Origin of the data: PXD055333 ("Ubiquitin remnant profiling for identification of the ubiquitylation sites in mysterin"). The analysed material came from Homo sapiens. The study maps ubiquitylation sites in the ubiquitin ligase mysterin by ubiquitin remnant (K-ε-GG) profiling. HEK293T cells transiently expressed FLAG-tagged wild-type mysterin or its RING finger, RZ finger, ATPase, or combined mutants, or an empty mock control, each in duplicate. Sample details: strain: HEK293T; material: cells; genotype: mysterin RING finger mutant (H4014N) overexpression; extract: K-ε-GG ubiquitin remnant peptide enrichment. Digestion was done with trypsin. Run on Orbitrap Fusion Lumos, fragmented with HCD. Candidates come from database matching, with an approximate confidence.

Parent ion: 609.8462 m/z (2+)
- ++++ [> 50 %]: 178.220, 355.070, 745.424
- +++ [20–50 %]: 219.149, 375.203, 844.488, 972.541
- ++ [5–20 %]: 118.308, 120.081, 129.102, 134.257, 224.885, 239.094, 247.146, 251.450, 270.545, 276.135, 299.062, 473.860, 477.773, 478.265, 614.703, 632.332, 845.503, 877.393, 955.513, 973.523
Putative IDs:
* VFQVLNEK[+114.0429]K | fairly confident
Modifications: a diglycine remnant of ubiquitin on K8 | Calculated monoisotopic mass: 1217.6768 Da | Error: +0.8 ppm | Intensity explained: 50% | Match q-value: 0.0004 | Protein match: Dual specificity protein kinase TTK (TTK, P33981) | Residues: 539-547 | Measured neutral mass: 1217.678 Da | Residues the ladder does not order: V1-F2, N6-K9
Fragment matches: y4 632.332, y5 745.424, y6 844.488, y7 972.541, b2 247.146, b3 375.203, y1-H2O 129.102, y7-NH3 955.513, y7-H2O^2 477.773, y7-NH3^2 478.265, a2 219.149, internal FQ 276.135, Imm-F 120.081